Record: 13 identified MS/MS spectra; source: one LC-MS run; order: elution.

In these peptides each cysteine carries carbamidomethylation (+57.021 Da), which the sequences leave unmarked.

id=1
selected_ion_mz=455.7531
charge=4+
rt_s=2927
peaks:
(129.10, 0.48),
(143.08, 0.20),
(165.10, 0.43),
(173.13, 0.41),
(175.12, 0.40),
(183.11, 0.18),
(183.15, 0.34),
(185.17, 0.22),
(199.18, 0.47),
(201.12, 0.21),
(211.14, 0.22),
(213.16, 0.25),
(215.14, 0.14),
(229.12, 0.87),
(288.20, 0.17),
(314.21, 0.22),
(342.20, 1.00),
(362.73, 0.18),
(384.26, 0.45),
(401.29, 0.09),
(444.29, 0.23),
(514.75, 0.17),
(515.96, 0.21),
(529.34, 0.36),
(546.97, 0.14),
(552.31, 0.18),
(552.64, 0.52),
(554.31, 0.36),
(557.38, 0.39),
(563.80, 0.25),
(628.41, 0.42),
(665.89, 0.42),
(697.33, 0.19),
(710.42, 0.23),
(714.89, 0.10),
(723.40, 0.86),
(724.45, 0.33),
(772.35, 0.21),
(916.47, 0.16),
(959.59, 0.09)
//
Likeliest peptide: FQVN[Deamidated]NTRPPHVQLLR
Confidence in the match: 85%
Alternative assignments: FQ[Deamidated]VNNTRPPHVQLLR - 10%
Mods: deamidation on N4
Peaks accounted for (top candidate): y12^2 (723.40), y3-NH3 (384.26), y11^2 (665.89), y5 (628.41), y1 (175.12), y4 (529.34), y2 (288.20), y12-NH3^2 (714.89), y3 (401.29), y8 (959.59)

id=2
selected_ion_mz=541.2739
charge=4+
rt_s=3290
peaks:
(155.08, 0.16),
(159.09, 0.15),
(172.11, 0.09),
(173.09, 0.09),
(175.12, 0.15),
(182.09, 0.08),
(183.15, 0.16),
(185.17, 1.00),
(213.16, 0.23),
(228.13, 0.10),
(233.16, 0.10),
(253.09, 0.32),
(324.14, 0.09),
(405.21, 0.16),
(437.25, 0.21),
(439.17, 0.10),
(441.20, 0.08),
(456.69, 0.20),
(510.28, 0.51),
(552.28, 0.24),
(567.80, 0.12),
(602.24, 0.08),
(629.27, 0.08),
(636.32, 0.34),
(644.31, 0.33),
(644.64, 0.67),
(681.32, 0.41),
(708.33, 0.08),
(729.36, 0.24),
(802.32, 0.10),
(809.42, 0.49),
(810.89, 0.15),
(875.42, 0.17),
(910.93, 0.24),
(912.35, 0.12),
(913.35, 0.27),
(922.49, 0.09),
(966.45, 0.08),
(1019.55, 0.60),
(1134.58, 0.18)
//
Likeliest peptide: LVQAEYWHDPIKEDVYR selected as M+1
Confidence in the match: 90%
Mods: none
Peaks accounted for: a2 (185.17), y8 (1019.55), y8^2 (510.28), y6 (809.42), y5 (681.32), y10^2 (636.32), int HD (253.09), y4 (552.28), y14^2 (910.93), y11^2 (729.36), b2 (213.16), y3 (437.25), y9 (1134.58), y13^2 (875.42), y6^2 (405.21), y1 (175.12), y12^2 (810.89), imm(W) (159.09), y9^2 (567.80), int VQ (228.13), int WHD (439.17), y7 (922.49), int WH (324.14), y15-NH3^2 (966.45), int YWHD (602.24)

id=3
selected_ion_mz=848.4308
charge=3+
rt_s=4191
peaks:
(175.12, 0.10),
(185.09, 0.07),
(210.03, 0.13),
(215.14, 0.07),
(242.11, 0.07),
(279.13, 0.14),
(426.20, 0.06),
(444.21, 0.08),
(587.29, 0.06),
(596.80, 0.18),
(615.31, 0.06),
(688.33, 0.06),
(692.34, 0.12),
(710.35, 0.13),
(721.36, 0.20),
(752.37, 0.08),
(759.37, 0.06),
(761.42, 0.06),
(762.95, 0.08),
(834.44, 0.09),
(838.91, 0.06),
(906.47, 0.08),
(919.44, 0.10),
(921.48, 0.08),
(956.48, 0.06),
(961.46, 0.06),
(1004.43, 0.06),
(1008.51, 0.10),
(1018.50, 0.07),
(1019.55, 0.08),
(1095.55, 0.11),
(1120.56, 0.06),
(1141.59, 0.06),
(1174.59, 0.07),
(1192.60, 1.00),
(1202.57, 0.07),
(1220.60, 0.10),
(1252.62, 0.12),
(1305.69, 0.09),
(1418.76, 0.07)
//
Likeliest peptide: STATTPTATSFTAIPSSSLGTTWTR
Confidence in the match: 90%
Mods: none
Peaks accounted for: y11 (1192.60), y6 (721.36), y11^2 (596.80), y10 (1095.55), b10 (919.44), y9 (1008.51), y1 (175.12), y7 (834.44), y12 (1305.69), b5-H2O (444.21), y8 (921.48), y11-H2O (1174.59), int PS (185.09), b3-H2O (242.11)

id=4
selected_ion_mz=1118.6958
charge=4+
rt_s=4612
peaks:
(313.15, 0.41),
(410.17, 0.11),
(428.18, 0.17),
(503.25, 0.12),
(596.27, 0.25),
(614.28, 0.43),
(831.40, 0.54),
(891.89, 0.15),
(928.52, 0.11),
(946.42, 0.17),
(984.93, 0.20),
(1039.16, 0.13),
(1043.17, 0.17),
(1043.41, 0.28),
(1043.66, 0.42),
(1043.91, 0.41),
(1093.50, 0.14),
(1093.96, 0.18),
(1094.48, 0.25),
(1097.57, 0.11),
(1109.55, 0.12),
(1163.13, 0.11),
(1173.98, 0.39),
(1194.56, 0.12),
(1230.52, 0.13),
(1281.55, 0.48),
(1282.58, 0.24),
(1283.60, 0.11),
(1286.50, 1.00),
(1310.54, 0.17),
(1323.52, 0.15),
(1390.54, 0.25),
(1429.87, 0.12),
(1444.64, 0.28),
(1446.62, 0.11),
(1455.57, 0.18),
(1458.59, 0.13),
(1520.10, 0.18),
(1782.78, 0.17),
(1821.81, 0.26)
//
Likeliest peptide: VSDPSQPCDFHYECECICSMWGGSHYSTFDGTSYTFR selected as M+1
Confidence in the match: 90%
Mods: only the fixed ones
Peaks accounted for: y31^3 (1286.50), y7 (831.40), b6 (614.28), y34^4+2i (1043.66), int PSQ (313.15), y34^4+3i (1043.91), y20^2 (1173.98), y12 (1444.64), y34^4+i (1043.41), b6-H2O (596.27), y34^3 (1390.54), y17^2 (984.93), y19^2 (1093.96), y16 (1782.78), int DPSQ (428.18), y34^4 (1043.17), y22^2 (1310.54), y8 (946.42), y16^2 (891.89), y9 (1093.50), y21^2 (1230.52), y10 (1194.56)

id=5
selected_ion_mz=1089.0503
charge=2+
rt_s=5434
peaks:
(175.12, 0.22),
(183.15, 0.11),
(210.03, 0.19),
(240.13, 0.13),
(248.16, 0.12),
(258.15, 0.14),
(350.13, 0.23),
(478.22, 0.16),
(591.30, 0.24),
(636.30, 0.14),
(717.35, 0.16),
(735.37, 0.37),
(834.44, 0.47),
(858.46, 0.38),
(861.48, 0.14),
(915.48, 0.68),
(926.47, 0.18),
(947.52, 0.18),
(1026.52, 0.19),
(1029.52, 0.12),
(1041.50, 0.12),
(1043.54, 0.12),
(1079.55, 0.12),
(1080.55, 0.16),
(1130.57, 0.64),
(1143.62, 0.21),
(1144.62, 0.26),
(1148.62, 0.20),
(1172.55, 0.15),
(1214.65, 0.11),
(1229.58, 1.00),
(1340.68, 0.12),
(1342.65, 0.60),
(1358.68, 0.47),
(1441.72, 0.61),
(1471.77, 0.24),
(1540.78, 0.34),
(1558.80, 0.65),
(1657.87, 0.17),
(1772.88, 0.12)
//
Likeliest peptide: GLSFDVSLEVSQGPGLLN[Deamidated]DTK
Confidence in the match: 99%
Mods: deamidation on N18
Peaks accounted for: y9 (915.48), y15 (1558.80), y11 (1130.57), y13 (1358.68), y8 (858.46), y15-H2O (1540.78), y14 (1471.77), y5 (591.30), int SFD (350.13), y16 (1657.87), p-NH3^2 (1080.55), y4 (478.22), b3 (258.15), b3-H2O (240.13), y17 (1772.88), b10-H2O (1029.52), y2 (248.16), y13-H2O (1340.68), y10 (1043.54)

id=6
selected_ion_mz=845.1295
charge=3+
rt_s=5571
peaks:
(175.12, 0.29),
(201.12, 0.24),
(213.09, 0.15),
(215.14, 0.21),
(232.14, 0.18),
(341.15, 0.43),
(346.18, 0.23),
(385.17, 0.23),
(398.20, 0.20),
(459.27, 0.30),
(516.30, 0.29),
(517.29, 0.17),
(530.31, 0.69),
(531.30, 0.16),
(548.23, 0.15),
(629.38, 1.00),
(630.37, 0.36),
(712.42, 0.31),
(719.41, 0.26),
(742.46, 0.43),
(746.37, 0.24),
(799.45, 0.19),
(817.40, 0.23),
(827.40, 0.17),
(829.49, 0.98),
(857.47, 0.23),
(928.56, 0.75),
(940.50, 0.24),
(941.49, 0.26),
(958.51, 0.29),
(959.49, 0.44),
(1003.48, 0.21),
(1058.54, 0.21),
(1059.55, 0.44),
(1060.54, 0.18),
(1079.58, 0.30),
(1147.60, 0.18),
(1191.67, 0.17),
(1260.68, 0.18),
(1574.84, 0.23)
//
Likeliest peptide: NSITLTNLTPGTEYVVSIVALNGR selected as M+1
Confidence in the match: 90%
Mods: none
Peaks accounted for: y6 (629.38), y8 (829.49), y9 (928.56), y5 (530.31), y7 (742.46), y4 (459.27), y1 (175.12), b9 (958.51), b9-NH3 (941.49), int SI (201.12), b9-H2O (940.50), b8 (857.47), int PGTE (385.17), y3 (346.18), y15 (1574.84), int IT (215.14), b4-H2O (398.20), y2 (232.14), int PGTEY (548.23)

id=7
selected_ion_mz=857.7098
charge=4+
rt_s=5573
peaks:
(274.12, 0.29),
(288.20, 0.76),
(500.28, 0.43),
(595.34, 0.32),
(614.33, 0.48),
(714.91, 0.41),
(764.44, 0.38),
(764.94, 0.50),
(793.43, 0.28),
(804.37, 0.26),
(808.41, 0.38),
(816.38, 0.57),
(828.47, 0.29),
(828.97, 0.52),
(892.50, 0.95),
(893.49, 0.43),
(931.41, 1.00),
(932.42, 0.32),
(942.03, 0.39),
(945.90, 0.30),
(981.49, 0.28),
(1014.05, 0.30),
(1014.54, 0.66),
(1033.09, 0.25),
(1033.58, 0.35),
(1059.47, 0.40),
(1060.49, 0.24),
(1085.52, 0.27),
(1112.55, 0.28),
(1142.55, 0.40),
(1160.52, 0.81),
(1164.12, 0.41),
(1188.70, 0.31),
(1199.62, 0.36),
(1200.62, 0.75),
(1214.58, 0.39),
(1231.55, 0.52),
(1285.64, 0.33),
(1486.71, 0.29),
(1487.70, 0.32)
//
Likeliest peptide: LFLKKPTETQELVQQVLSLATQDSDNPDLR selected as M+1
Confidence in the match: 90%
Mods: none
Peaks accounted for: y8 (931.41), b15^2 (892.50), y10 (1160.52), y2 (288.20), y7 (816.38), y11 (1231.55), b14^2+i (828.97), b13^2+i (764.94), y5 (614.33), y4 (500.28), b12^2 (714.91), y9 (1059.47), b16^2 (942.03), b13^2 (764.44), b18-NH3^2 (1033.58), b15^3 (595.34), b14^2 (828.47), y20-NH3^2 (1112.55), b18-H2O^2 (1033.09)

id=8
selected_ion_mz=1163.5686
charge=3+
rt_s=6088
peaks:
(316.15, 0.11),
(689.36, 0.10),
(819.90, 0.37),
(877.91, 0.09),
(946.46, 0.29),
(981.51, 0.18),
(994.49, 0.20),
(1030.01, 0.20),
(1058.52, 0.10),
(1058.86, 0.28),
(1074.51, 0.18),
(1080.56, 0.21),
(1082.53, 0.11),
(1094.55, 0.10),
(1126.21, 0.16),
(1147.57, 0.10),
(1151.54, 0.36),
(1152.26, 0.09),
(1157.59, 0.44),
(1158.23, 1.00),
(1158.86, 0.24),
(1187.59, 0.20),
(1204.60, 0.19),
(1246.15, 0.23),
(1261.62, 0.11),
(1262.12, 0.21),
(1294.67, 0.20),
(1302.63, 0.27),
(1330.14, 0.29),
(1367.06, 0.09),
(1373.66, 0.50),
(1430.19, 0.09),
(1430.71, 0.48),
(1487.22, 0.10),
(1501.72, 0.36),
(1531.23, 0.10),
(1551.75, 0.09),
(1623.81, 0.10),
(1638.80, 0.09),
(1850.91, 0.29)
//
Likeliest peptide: LSN[Deamidated]LSNLSHDLVQEAIDHAQDLQQEANELSR
Confidence in the match: 90%
Alternative assignments: LSNLSN[Deamidated]LSHDLVQEAIDHAQDLQQEANELSR - 10%
Mods: deamidation on N3
Peaks accounted for (top candidate): y24^2 (1373.66), y12 (1430.71), p-H2O^3 (1157.59), y14^2 (819.90), b21^2 (1151.54), y13 (1501.72), b17 (1850.91), y8 (946.46), y23^2 (1330.14), y28^3+i (1058.86), y11 (1302.63), y22^2+i (1262.12), y10 (1187.59), b12 (1294.67), b18^2 (994.49), b19^2 (1030.01), y9 (1074.51), b3 (316.15), y22^2 (1261.62), y28^3 (1058.52), y26^2 (1487.22), y6 (689.36), y20^2 (1147.57), y25^2 (1430.19), b14 (1551.75), y14 (1638.80)

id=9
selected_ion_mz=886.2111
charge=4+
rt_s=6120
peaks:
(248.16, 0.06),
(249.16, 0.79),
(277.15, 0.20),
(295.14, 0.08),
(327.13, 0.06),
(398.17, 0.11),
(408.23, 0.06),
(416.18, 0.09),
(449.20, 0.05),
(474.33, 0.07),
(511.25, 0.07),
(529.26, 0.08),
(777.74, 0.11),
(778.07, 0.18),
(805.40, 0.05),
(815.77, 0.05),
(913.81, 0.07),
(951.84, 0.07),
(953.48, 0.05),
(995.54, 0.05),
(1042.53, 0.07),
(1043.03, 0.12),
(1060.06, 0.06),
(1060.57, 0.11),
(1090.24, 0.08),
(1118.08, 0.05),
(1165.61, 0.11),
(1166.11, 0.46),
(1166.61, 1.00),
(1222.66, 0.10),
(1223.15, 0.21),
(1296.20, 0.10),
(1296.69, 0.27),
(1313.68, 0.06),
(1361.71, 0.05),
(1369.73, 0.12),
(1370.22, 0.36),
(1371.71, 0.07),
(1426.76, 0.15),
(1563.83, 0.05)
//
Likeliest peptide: YLGNATAIFFLPDEGKLQHLEN[Deamidated]ELTHDIITK
Confidence in the match: 90%
Mods: deamidation on N22
Peaks accounted for: y10-H2O (1166.61), a2 (249.16), y20^2 (1166.11), y23^2+i (1370.22), y21^2+i (1223.15), b2 (277.15), y20^3+i (778.07), y12 (1426.76), y23^2 (1369.73), y20^3 (777.74), y18^2+i (1060.57), y21^2 (1222.66), y22^2 (1296.20), y4 (474.33), y11 (1313.68), y18^2 (1060.06), y2 (248.16), y13 (1563.83), y17^2 (995.54)

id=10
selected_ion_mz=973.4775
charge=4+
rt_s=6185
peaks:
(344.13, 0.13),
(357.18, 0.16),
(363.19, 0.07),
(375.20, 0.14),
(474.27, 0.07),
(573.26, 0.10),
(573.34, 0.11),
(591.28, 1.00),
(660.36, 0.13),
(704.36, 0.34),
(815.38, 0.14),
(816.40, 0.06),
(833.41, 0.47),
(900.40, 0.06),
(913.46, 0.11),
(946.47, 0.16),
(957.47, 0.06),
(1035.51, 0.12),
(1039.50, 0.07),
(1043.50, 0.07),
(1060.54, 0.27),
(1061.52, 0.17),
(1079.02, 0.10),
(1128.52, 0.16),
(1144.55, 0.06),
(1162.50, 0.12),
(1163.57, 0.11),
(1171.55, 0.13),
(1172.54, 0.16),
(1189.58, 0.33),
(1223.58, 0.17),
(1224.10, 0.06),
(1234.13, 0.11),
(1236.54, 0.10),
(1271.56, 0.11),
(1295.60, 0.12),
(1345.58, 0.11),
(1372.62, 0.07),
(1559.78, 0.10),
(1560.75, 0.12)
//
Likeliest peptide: VFVGGLSPDTSEEQIKEYFGAFGEIENIELPMDTK selected as M+1
Confidence in the match: 85%
Mods: none
Peaks accounted for: y5 (591.28), y7 (833.41), y6 (704.36), b12 (1189.58), b11 (1060.54), int IEN (357.18), y10-NH3 (1172.54), y8 (946.47), y7-H2O (815.38), b12-H2O (1171.55), int PMD (344.13), b7 (660.36), b6 (573.34), b15 (1559.78), y5-H2O (573.26), y3 (363.19), y9-NH3 (1043.50)

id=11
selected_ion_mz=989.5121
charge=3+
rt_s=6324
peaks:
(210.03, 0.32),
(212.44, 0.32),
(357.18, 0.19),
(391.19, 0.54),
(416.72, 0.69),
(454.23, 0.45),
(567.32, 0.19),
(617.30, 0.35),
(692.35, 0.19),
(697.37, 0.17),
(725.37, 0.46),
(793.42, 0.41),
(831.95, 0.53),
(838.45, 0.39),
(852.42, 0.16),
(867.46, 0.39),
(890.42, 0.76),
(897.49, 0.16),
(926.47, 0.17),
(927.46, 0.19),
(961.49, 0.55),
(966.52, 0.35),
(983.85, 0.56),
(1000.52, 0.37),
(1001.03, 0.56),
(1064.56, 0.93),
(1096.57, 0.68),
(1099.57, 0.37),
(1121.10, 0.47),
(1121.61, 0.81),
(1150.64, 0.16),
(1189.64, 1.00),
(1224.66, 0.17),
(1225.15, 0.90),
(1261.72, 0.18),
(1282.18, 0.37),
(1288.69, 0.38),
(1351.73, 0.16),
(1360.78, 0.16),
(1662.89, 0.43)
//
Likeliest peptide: FGAQLAHIQALISGIEAQLGDVRADSER selected as M+1
Confidence in the match: 90%
Mods: none
Peaks accounted for: y20^2 (1064.56), y23^2 (1225.15), y7^2 (416.72), y19^2+i (1001.03), y3 (391.19), y21^2 (1121.10), b7 (725.37), b8 (838.45), y19^2 (1000.52), b9 (966.52), b11 (1150.64)

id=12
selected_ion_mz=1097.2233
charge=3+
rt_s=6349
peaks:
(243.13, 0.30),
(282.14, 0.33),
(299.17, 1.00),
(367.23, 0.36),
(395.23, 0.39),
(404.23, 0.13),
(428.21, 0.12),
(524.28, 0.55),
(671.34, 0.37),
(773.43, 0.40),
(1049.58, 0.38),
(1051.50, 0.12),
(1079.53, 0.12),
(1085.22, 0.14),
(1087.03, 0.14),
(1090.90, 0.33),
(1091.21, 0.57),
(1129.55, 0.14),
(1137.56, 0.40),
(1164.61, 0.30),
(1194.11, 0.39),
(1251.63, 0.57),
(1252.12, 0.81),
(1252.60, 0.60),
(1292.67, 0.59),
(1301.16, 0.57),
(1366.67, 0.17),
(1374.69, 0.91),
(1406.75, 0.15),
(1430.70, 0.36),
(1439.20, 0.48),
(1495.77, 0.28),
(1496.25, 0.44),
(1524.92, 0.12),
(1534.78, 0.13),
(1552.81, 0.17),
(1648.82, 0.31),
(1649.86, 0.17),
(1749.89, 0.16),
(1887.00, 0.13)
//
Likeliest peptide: QGLLEFVDITATNHTNEIQDYLQQLTGAR selected as M+1
Confidence in the match: 90%
Mods: none
Peaks accounted for: b3 (299.17), y24^2 (1374.69), y11 (1292.67), p-NH3^3 (1091.21), y22^2 (1251.63), y23^2 (1301.16), b5-NH3 (524.28), y25^2 (1439.20), y20^2 (1137.56), y7 (773.43), y21^2 (1194.11), b4-NH3 (395.23), y9 (1049.58), b6-NH3 (671.34), y25-NH3^2 (1430.70), p-H2O^3 (1090.90), b3-NH3 (282.14), y14 (1648.82), y10 (1164.61), int LE (243.13), y26^2 (1495.77), y15 (1749.89), y19^2 (1087.03), y13 (1534.78), y4 (404.23), y18^2 (1051.50)

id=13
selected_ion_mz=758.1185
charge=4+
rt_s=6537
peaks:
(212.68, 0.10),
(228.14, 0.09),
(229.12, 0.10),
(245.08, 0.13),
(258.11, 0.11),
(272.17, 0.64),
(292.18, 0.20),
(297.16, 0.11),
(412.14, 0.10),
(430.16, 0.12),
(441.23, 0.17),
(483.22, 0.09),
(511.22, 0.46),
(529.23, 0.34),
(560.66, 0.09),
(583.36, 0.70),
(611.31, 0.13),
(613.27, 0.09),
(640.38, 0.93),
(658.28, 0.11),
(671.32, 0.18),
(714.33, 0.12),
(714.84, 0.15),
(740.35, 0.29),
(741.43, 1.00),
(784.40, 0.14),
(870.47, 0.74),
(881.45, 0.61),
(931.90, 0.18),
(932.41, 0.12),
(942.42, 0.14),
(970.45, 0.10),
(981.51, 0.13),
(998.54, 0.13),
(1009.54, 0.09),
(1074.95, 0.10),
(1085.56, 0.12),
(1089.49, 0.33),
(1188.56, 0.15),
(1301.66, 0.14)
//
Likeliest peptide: EDANVFASAMMHALEVLNSQETGPTLPR selected as M+1
Confidence in the match: 90%
Mods: none
Peaks accounted for: y7 (741.43), y6 (640.38), y8 (870.47), y5 (583.36), y2 (272.17), b5-H2O (511.22), b5 (529.23), y5^2 (292.18), b2 (245.08), y9 (998.54), y9-NH3 (981.51), b4 (430.16), y10 (1085.56), int QE (258.11), b6-H2O (658.28), b4-H2O (412.14), int EV (229.12), int LN (228.14)

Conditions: The sample analysed here came from Homo sapiens. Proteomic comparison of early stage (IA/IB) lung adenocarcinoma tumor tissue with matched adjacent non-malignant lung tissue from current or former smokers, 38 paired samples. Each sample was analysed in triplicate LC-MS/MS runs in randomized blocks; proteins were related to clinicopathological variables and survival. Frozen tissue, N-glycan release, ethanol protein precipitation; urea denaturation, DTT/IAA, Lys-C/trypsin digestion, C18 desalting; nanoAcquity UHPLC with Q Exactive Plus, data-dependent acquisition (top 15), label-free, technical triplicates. Conditions of this sample: material: lung tissue; clinical group: lung adenocarcinoma tumor; method: nanoLC-MS/MS, Q Exactive Plus, data-dependent, label-free. Cleavage enzyme: trypsin. Peptide fragmentation: HCD.